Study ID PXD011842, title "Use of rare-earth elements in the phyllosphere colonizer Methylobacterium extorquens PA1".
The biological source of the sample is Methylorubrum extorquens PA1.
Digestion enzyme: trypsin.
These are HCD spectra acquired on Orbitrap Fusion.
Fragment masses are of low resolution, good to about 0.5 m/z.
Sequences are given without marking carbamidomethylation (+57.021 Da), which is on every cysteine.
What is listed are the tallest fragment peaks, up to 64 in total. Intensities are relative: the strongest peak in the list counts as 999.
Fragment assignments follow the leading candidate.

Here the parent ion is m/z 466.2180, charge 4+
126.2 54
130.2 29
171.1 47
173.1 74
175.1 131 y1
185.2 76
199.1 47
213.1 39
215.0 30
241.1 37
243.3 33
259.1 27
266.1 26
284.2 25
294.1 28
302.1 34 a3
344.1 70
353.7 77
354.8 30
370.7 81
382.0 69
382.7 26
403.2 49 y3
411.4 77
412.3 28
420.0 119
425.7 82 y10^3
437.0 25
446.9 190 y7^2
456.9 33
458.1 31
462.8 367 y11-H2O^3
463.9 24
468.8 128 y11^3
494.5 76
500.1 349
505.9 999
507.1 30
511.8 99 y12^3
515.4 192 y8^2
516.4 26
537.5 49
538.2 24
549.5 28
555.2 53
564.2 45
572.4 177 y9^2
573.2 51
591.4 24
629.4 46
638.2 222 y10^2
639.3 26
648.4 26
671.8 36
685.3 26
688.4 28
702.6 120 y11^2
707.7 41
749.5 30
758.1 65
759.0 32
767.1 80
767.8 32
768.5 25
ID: ESIEEMNHADRFIDR
Probability: 99%
PTMs: none | Chemical formula: C77H120N24O28S | Monoisotopic mass: 1860.8425 Da | Intensity explained: 34% | Taxon: Methylorubrum extorquens | Measured neutral mass: 1860.843 Da